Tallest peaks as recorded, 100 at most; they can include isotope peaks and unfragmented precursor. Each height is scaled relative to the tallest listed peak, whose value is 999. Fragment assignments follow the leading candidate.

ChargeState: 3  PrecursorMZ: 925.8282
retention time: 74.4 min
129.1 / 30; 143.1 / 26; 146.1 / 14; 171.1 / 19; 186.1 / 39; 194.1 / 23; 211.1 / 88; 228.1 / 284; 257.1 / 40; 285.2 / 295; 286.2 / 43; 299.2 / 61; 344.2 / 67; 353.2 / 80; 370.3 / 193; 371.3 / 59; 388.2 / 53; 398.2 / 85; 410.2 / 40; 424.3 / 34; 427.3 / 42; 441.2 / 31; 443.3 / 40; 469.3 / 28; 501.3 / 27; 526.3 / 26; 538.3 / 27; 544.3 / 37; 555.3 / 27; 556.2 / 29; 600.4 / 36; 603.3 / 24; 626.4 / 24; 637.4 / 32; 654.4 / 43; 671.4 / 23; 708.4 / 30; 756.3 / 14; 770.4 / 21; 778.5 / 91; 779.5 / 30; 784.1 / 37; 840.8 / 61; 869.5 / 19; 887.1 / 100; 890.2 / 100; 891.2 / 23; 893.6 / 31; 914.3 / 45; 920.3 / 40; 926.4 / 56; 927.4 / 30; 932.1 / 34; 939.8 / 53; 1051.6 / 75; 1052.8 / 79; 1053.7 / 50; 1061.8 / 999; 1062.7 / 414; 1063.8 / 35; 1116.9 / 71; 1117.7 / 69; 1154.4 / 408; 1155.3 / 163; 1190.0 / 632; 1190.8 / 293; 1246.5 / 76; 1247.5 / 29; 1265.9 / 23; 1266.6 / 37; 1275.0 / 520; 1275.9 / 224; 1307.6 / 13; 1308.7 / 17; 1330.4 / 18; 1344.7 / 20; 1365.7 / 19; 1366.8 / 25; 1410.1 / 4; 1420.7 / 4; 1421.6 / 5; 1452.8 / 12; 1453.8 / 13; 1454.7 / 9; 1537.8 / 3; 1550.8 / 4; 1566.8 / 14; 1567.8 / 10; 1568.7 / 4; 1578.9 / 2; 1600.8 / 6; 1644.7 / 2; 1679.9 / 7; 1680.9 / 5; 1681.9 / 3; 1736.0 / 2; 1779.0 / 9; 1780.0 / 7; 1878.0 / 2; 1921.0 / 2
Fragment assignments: 388.2: y3 +QIK; 544.3: y5 +GV; 778.5: y7 +SF; 893.6: y8 +D; 1051.6: y10 +GT; 1308.7: y12 +EK; 1365.7: y13 +G; 1452.8: y14 +S; 1566.8: y15 +N; 784.1: y15^2+; 1679.9: y16 +L; 1779.0: y17 +V; 890.2: y17^2+; 1878.0: y18 +V; 939.8: y18^2+; 1061.8: y20^2+ +PF; 1154.4: y22^2+ +GQ; 1190.0: y23^2+ +A; 1275.0: y25^2+ +GI; 228.1: b2 +VQ; 285.2: b3 +G; 398.2: b4 +I; 654.4: b7 +AGQ; 129.1: y1-18; 887.1: y26-18^3+; 211.1: b2-17; 637.4: b7-17; 257.1: a3; 626.4: a7; 370.3: y3-18 or a4; 779.5: y7 M+1; 1453.8: y14 M+1; 1567.8: y15 M+1; 1680.9: y16 M+1; 1780.0: y17 M+1
First choice: VQGIAGQPFVVLNSGEKGTDSFGVQIK, probability 99%
PTMs: none | Mass error: +0.9 ppm | Intensity explained: 60% | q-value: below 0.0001 | Protein: Cingulin (Cgn, P59242) | Neutral mass: 2774.463 Da

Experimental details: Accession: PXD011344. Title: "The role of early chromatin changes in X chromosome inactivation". The sample under study is from Mus musculus. Recorded for this sample: strain: TX1072 female embryonic stem cell line or derived clone; material: embryonic stem cell nuclear extract; extract: anti-FLAG immunoprecipitation, on-bead digest. Enzyme used for proteolysis: trypsin. Measured on Orbitrap Fusion (HCD). Fragment m/z values are accurate only to about 0.5.